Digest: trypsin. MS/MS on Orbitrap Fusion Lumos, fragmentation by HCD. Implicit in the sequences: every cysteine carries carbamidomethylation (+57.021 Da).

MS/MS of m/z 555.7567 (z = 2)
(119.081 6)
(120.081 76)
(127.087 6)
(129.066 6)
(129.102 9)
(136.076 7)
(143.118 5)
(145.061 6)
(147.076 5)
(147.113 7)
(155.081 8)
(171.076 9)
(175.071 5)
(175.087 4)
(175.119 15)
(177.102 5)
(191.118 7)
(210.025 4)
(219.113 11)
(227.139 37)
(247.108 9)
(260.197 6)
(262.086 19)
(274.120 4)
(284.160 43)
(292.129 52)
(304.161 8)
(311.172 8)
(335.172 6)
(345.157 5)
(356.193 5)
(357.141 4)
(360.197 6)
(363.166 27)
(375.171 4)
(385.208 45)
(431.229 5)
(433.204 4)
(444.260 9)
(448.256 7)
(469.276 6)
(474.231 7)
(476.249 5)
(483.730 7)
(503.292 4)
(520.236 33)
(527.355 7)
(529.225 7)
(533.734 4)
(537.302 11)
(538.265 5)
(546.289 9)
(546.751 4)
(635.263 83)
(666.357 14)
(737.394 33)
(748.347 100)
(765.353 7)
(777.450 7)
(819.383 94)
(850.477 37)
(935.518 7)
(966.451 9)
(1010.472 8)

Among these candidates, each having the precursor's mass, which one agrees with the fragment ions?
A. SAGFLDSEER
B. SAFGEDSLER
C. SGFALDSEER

Best fit: C

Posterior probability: 99%
Interpreted peaks:
- y1, 175.119
- y2, 304.161
- y3, 433.204
- y4, 520.236
- y5, 635.263
- y6, 748.347
- y7, 819.383
- y8, 966.451
- y8²⁺, 483.730
- b2, 145.061
- b3, 292.129
- b4, 363.166
- b5, 476.249
- b3-H2O, 274.120
- b4-H2O, 345.157
- a4, 335.172
- a5, 448.256
- parent-H2O²⁺, 546.751
- internal FA-CO, 191.118
- internal FA, 219.113
- imm(F), 120.081